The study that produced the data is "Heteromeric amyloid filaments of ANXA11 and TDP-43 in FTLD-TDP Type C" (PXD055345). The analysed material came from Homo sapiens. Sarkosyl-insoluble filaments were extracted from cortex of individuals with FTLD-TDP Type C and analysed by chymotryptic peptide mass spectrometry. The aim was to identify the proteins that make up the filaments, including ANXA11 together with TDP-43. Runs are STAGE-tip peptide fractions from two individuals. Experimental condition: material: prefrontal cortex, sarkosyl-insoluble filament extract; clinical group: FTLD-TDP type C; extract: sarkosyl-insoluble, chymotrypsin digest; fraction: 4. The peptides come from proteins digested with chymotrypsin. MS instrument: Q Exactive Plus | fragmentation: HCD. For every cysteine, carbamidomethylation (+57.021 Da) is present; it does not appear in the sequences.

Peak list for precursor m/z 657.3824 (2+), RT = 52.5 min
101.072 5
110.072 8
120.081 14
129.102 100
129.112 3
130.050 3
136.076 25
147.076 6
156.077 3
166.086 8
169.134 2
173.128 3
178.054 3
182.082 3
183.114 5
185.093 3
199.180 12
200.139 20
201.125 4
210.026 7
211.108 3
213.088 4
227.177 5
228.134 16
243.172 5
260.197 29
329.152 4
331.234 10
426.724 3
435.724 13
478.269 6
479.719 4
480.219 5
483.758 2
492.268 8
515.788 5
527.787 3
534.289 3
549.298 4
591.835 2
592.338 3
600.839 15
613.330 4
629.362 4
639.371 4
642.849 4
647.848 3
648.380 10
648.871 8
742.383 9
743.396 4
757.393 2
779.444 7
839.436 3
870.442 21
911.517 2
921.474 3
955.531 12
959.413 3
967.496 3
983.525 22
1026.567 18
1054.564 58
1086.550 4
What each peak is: {"y2 +KL": 260.197, "y3 +A": 331.234, "b8": 742.383, "b9 +Q": 870.442, "b9^2": 435.724, "b10 +L": 983.525, "b10^2": 492.268, "b11 +A": 1054.564, "b11^2": 527.787, "b12^2 +K": 591.835, "y2-17": 243.172, "b9-18^2": 426.724, "b10-17^2": 483.758, "a10": 955.531, "a11": 1026.567, "prec-18^2": 648.380, "prec-17^2": 648.871, "Imm-Q": 101.072, "Imm-R": 129.112, "b12^2 13C": 592.338}
Hits: {"TGLARGGEQLAKL": "confident, 99%"}
Mods: none; Chemical formula: C56H100N18O18; Theoretical neutral mass: 1312.7463 Da; Explained intensity: 41%; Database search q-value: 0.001; Source protein: V-type proton ATPase subunit D (ATP6V1D, Q9Y5K8); Protein positions: 122-134; Taxon: Homo sapiens; Residues whose order the peaks leave open: T1-E8